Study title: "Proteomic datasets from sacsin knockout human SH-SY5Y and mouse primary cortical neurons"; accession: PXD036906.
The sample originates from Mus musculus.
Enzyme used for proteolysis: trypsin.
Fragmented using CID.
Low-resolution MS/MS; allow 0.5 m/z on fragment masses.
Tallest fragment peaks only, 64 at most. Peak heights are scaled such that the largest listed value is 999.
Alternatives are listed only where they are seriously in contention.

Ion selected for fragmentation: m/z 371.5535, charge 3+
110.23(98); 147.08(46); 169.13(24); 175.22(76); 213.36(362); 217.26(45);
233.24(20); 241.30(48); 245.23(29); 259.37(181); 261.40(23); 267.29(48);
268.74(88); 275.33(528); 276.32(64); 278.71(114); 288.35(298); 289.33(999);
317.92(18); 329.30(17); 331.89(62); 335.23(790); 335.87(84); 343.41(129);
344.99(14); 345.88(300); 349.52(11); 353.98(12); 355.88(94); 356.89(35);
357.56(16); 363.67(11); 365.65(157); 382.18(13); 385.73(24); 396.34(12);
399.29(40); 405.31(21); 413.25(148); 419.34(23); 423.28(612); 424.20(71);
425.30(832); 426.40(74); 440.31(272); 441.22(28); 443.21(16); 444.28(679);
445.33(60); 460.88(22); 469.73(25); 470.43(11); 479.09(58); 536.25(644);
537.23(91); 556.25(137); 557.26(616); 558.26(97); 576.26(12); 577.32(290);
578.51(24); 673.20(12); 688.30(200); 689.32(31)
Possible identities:
- (tmt)-VDLMHLR, confident
Modifications: a TMT 6/10/11-plex tag on the N-terminus; Calculated monoisotopic mass: 1111.6375 Da; Precursor mass error: +1.1 ppm; Bond coverage: 5 of 6; Organism: Mus musculus; Precursor neutral mass: 1111.639 Da
Identified fragments:
| m/z | ion |
|---|---|
| 175.22 | y1 |
| 288.35 | y2 |
| 425.30 | y3 |
| 213.36 | y3++ |
| 556.25 | y4 |
| 278.71 | y4++ |
| 335.23 | y5++ |
| 444.28 | b2 |
| 557.26 | b3 |
| 688.30 | b4 |
| 413.25 | b5++ |
| 469.73 | b6++ |
| 365.65 | p-H2O+++ |
| 110.23 | immonium H |
| 426.40 | y3 isotope |
| 445.33 | b2 isotope |
| 558.26 | b3 isotope |
| 689.32 | b4 isotope |